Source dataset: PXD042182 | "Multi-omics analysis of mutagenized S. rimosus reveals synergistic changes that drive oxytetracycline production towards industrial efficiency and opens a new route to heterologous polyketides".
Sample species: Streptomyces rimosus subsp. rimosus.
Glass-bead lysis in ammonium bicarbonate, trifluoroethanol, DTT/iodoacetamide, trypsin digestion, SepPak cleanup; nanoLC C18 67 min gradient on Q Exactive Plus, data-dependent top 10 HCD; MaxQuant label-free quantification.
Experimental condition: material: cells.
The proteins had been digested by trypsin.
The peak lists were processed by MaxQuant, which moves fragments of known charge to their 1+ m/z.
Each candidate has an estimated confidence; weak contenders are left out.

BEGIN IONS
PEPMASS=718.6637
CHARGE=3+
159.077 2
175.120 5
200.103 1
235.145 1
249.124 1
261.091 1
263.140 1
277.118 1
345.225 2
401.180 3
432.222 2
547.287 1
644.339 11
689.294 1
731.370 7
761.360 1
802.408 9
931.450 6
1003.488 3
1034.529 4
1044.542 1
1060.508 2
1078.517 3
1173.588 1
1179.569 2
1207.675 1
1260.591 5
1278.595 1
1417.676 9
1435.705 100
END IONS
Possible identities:
1) SAMEAQASAQTFEASPSDVAR (secure)
Elemental formula: C88H140N26O35S; Mass error: -0.1 ppm; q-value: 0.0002; Species: Streptomyces rimosus; Stretches of unproven order: S1-A2, M3-A7, S8-Q10, S17-D18, V19-A20
What each peak is: 175.120 = y1+; 345.225 = y3+; 547.287 = y5+; 644.339 = y6+; 731.370 = y7+; 802.408 = y8+; 931.450 = y9+; 1078.517 = y10+; 1179.569 = y11+; 159.077 = b2+; 689.294 = b7+; 1060.508 = y10-H2O+